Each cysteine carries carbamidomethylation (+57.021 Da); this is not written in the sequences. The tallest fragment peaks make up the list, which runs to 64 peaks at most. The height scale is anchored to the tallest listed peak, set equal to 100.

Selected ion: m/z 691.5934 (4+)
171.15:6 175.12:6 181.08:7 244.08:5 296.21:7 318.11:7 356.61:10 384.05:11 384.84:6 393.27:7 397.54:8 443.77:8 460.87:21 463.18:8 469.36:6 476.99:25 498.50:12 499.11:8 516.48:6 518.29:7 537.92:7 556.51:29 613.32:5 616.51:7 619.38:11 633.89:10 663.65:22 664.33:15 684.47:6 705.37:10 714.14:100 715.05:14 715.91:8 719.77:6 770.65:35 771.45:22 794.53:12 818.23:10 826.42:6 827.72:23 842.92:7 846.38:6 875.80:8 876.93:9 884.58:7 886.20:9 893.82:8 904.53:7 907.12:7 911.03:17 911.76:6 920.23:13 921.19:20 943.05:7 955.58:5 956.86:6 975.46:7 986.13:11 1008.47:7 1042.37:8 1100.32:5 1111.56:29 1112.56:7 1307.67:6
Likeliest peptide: ASHPCQIMADLLTFEEHRGPIQGR
Posterior probability: 99%
Other candidates: none
PTMs: only the fixed ones | Precursor mass error: +2.3 ppm | Backbone bonds with an ion: 12 of 23 | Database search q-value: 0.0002 | Species: Methylorubrum extorquens | Neutral mass: 2762.344 Da | Residues whose order the peaks leave open: A1-H3, C5-Q6, F14-E16, H17-G23
Labelled peaks:
175.12  y1
296.21  b3
393.27  b4
460.87  y8^2+
499.11  b9^2+
556.51  b10^2+
663.65  y11^2+
664.33  b6-17
714.14  y12^2+
770.65  y13^2+
794.53  b7
875.80  y15-18^2+
884.58  y15^2+
911.03  y16-18^2+
920.23  y16^2+
1042.37  y18^2+
1111.56  b10
1112.56  b10 13C
1307.67  y11-18

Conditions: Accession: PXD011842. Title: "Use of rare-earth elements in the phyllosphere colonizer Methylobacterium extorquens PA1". Sample organism: Methylorubrum extorquens PA1. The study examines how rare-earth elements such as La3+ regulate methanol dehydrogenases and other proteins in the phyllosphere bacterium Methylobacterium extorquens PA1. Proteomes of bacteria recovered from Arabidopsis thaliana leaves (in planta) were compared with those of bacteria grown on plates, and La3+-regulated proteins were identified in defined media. The sample: strain: PA1; material: bacterial cells. Peptides were generated by digestion with trypsin. Recorded with HCD fragmentation (instrument: Orbitrap Fusion). Expect fragment mass errors of up to 0.5 m/z.